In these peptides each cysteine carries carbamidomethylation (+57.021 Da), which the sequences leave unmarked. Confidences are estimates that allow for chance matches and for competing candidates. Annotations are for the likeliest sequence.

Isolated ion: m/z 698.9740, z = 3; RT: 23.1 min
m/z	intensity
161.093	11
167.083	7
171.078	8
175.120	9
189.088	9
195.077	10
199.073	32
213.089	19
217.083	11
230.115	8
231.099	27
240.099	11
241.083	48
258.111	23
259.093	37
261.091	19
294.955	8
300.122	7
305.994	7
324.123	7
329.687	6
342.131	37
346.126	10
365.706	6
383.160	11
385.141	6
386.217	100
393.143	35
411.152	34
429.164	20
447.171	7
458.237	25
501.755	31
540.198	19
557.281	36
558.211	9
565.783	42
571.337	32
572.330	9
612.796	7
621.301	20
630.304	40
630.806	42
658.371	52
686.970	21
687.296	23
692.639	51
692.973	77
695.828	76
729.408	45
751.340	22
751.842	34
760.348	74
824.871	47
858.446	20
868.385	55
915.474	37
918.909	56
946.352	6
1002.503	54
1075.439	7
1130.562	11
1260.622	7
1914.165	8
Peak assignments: 161.093 is internal TS-CO, 171.078 is internal TS-H2O, 175.120 is y1, 189.088 is internal TS, 199.073 is internal SE-H2O, 213.089 is internal ET-H2O, 217.083 is internal SE, 230.115 is a2, 231.099 is internal ET, 240.099 is b2-H2O, 241.083 is b2-NH3, 258.111 is b2, 259.093 is internal EE, 261.091 is internal EM, 329.687 is y6++, 342.131 is b3-NH3, 346.126 is internal SEE, 386.217 is y3, 429.164 is b4-NH3, 458.237 is y9++, 501.755 is y10++, 558.211 is b5-NH3, 565.783 is y11++, 571.337 is y5, 621.301 is y12-H2O++, 630.304 is y12++, 630.806 is y12++ isotope, 658.371 is y6, 692.639 is precursor-H2O+++, 692.973 is precursor-NH3+++, 695.828 is y13++, 729.408 is y7, 751.340 is y14-H2O++, 751.842 is y14-NH3++, 760.348 is y14++, 824.871 is y15++, 858.446 is y8, 868.385 is y16++, 915.474 is y9, 918.909 is y17++, 946.352 is b8-H2O, 1002.503 is y10, 1130.562 is y11
Proposed peptide: QETSEEMEQSGEASGKPNR selected as M+1
Estimated probability: 75%
Competing matches: Q[Deamidated]ETSEEMEQSGEASGKPNR (prob. 15%)
Either deamidation, or the instrument picked a heavier isotope.

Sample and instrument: The sample is from Homo sapiens. The protease here was trypsin. Precursors were fragmented using HCD.